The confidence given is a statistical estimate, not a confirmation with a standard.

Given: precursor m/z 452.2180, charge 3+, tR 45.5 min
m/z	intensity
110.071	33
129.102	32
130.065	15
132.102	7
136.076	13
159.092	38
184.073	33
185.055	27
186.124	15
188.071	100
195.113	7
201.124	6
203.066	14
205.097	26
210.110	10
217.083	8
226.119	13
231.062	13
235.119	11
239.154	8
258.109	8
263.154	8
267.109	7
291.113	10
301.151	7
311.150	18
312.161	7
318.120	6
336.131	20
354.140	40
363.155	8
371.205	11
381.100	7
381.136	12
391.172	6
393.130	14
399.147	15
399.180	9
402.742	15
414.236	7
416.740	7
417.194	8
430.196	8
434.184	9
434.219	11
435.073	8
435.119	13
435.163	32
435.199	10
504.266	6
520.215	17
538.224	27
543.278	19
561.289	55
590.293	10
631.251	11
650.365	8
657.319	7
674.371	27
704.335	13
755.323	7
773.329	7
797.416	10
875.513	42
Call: SEHPSINKQEW 99%
Modifications: none; Share of listed intensity explained: 23%; Bonds covered: 6 of 10; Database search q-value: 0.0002; Protein match: snRNA-activating protein complex subunit 4 (SNAPC4, Q5SXM2); Position in protein: 287-297; Taxon: Homo sapiens
Peak annotations: b3 at 354.140, immonium W at 159.092, immonium H at 110.071, b5 at 538.224, y1 at 205.097, b3-H2O at 336.131, b5-H2O at 520.215, y5 at 704.335, internal NKQ at 371.205, y4 at 590.293, b2 at 217.083

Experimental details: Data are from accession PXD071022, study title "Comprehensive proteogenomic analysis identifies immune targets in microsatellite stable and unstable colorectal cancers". The sample under study is from Homo sapiens. Conditions of this sample: material: primary tumor tissue (sigmoid colon); clinical group: colon adenocarcinoma; extract: HLA class I peptides (W6/32 immunoprecipitation). No digest: the peptides were measured without adding a protease. Instrument for these spectra: Orbitrap Ascend.